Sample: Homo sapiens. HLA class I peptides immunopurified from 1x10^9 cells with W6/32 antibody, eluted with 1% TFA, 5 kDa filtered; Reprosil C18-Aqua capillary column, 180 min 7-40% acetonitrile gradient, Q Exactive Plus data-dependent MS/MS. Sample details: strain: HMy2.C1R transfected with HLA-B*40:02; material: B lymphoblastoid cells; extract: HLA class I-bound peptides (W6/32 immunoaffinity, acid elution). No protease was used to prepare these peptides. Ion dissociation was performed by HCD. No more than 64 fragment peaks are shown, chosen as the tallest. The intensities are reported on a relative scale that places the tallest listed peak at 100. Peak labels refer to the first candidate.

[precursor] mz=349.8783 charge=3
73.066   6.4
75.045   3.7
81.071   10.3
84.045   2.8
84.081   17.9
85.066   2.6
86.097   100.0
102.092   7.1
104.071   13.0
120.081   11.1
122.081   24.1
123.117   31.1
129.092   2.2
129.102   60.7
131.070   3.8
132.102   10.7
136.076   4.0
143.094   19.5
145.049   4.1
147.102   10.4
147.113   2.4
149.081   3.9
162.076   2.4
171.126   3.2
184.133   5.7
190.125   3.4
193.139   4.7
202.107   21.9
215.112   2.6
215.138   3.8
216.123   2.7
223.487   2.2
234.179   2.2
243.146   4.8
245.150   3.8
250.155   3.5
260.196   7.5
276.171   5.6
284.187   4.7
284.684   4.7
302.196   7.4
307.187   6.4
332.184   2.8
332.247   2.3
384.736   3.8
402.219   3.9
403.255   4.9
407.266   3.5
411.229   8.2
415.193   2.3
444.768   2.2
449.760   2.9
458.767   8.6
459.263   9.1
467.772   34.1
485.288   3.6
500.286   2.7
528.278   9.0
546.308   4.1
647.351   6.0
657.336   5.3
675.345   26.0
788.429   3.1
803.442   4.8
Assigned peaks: {"immonium E-H2O": 84.045, "immonium K-NH3": 84.081, "immonium L/I": 86.097, "immonium F": 120.081, "y1-H2O": 129.102, "y1": 147.113, "a2": 215.138, "y2": 260.196, "y6++": 403.255, "internal-ERE": 415.193, "y7-H2O++": 458.767, "y7-NH3++": 459.263, "y7++": 467.772, "a4": 500.286, "b4": 528.278, "a5": 647.351, "b5-H2O": 657.336, "b5": 675.345, "b6": 788.429}
Peptide candidates:
#1 LEREFLIK	40%
#2 LERELFKL	35%
#3 IERFEKIL	15%